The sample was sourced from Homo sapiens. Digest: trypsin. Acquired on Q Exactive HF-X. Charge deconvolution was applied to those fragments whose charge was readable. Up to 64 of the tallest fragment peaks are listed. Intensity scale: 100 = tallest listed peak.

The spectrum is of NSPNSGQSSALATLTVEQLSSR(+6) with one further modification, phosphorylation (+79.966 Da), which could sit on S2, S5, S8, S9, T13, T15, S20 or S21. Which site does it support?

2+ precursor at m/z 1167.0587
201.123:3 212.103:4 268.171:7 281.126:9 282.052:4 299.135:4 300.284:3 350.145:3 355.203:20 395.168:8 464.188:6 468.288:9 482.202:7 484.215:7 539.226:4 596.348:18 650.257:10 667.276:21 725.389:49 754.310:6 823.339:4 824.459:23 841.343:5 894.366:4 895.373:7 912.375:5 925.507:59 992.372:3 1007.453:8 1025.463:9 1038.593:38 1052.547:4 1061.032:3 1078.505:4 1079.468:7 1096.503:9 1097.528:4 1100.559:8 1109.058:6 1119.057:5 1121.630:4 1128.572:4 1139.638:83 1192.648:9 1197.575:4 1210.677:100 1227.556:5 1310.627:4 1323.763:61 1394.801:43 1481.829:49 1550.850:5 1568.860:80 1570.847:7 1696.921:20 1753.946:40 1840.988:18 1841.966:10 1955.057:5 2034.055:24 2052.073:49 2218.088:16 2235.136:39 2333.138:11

Supporting ion data: b2 at 282.052, y18 at 1840.988 and y20 at 2052.073. Fit: S2, not S5. Checked against y15 at 1568.860, y17 at 1753.946 and y20 at 2052.073: S2 fits, no fit for S8. Placement on S2 fits y14 at 1481.829, y15 at 1568.860 and y20 at 2052.073; placement on S9 does not. Site = S2; peptide = NS(ph)PNSGQSSALATLTVEQLSSR(+6).

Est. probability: 0.98
Peak annotations: 1210.677 y11 | 1139.638 y10 | 1568.860 y15 | 1323.763 y12 | 925.507 y8 | 725.389 y6 | 2052.073 y20 | 1481.829 y14 | 1394.801 y13 | 1753.946 y17 | 1038.593 y9 | 2034.055 y20-H2O | 824.459 y7 | 667.276 b7-H3PO4 | 355.203 y3 | 1696.921 y16 | 596.348 y5 | 1840.988 y18 | 281.126 b3-H3PO4 | 468.288 y4 | 1025.463 b11-H3PO4 | 1096.503 b12-H3PO4 | 395.168 b4-H3PO4 | 482.202 b5-H3PO4 | 484.215 int PNSGQ | 268.171 y2 | 754.310 b8-H3PO4 | 1550.850 y15-H2O | 841.343 b9-H3PO4 | 912.375 b10-H3PO4 | 1310.627 b14-H3PO4 | 212.103 int PN | 1121.630 y10-H2O | 282.052 b2 | 299.135 int PNS | 539.226 b6-H3PO4 | 201.123 int TV